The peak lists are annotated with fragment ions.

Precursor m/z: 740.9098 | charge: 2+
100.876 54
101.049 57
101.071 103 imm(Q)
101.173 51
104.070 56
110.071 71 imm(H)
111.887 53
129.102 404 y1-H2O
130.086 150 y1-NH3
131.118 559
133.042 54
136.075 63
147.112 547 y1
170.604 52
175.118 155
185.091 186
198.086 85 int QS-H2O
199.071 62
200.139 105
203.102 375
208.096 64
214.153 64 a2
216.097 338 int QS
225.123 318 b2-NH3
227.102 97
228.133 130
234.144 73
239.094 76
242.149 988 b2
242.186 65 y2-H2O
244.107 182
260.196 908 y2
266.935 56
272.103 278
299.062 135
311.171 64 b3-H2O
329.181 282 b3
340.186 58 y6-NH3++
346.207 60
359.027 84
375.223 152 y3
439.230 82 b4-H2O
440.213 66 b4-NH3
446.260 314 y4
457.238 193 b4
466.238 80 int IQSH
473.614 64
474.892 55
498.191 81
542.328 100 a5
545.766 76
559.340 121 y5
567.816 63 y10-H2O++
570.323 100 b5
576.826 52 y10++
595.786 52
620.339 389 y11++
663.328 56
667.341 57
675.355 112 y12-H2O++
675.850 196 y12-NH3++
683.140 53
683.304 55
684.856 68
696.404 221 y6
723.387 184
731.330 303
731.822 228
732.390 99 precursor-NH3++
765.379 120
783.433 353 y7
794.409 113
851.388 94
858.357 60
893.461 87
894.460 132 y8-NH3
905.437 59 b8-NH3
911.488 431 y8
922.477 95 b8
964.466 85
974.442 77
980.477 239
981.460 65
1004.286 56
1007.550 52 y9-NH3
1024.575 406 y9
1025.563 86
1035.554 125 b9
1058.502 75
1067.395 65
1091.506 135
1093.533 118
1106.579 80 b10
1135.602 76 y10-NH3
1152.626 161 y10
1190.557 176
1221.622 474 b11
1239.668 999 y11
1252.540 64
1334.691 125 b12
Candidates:
1) LQSQIQSHIADLK (99%)
Modifications: none; Elemental formula: C64H109N19O21; Calculated mass: 1479.8045 Da; Explained intensity: 63%; Bonds covered: 11 of 12; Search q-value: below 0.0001; Measured neutral mass: 1479.805 Da; Residues the ladder does not order: L1-Q2

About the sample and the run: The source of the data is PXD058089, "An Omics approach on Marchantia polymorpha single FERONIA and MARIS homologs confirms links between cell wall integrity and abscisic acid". The sample comes from Marchantia polymorpha. The sample: run type: fraction series; material: thallus with rhizoids; pooled conditions: Tak-1, Tak-2, Mpfer-1, Mpmri-1; extract: strong cation exchange fractionation; fraction: SCX fraction 8. Proteins were proteolysed with trypsin. Tandem mass spectra were obtained on Q Exactive Plus by means of HCD fragmentation.